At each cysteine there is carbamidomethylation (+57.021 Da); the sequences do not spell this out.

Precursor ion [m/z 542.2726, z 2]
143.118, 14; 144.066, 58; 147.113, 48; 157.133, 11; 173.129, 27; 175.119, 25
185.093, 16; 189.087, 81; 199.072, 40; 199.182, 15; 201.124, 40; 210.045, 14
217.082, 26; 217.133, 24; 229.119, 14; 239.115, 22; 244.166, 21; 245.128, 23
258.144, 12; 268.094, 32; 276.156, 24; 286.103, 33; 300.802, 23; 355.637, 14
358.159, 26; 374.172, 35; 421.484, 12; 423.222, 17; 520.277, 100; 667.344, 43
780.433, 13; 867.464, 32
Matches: {"DTSLFPFEK": "99%"}
Chemical formula: C51H74N10O16
Error: +2.0 ppm
Share of listed intensity explained: 66%
Cleavages seen: 7 of 8
Observed mass: 1082.531 Da
Residues whose order the peaks leave open: D1-T2
Ions assigned: 520.277 y4, 189.087 a2, 147.113 y1, 667.344 y5, 201.124 internal SL, 199.072 b2-H2O, 374.172 internal PFE, 286.103 b3-H2O, 867.464 y7, 173.129 internal SL-CO, 217.082 b2, 276.156 y2, 217.133 internal FP-CO, 245.128 internal FP, 423.222 y3, 780.433 y6, 258.144 y2-H2O

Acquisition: The analysed material came from Rattus norvegicus. Conditions of this sample: strain: Sprague-Dawley; material: liver; treatment: disulfiram; dose: 100 mg/kg body weight; medium: standard diet; time: 12 weeks. Protein digestion was performed with trypsin. Fragmentation: HCD; instrument: Q Exactive.